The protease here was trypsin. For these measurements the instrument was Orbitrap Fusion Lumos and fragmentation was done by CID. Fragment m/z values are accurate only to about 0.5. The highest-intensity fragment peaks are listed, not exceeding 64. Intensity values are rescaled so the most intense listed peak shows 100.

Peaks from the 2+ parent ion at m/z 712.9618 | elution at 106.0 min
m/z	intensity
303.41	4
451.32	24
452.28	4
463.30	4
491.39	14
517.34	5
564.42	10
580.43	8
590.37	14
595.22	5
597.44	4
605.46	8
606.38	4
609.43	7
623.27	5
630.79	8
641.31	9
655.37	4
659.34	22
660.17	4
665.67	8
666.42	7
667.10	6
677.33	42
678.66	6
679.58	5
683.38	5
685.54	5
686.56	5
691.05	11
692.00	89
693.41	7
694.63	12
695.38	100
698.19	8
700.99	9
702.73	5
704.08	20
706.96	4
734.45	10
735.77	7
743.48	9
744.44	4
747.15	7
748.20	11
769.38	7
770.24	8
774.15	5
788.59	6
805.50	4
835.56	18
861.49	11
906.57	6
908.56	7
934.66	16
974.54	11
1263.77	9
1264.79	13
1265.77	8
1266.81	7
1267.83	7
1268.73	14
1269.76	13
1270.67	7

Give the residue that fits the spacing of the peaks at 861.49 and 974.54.
Spacing 113.05 -> leucine or isoleucine (L/I), residue mass 113.08.

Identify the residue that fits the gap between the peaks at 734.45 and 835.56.
They sit 101.11 apart, and that matches threonine (T) (residue mass 101.05).

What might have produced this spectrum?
{"(tmtpro)-WVTGLLK(tmtpro)": "confident, 99%"}

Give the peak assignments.
y3	677.33
y1	451.32
parent-H2O^2	704.08
y5	835.56
y6	934.66
b1	491.39
b2	590.37
b5	861.49
b6	974.54
y2	564.42
y4	734.45
y1 M+1	452.28
a1	463.30

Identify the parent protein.
Up-regulator of cell proliferation (Urgcp, A0A8I6AE57), residues 719 to 725.

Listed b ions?
b1, b2, b5 and b6.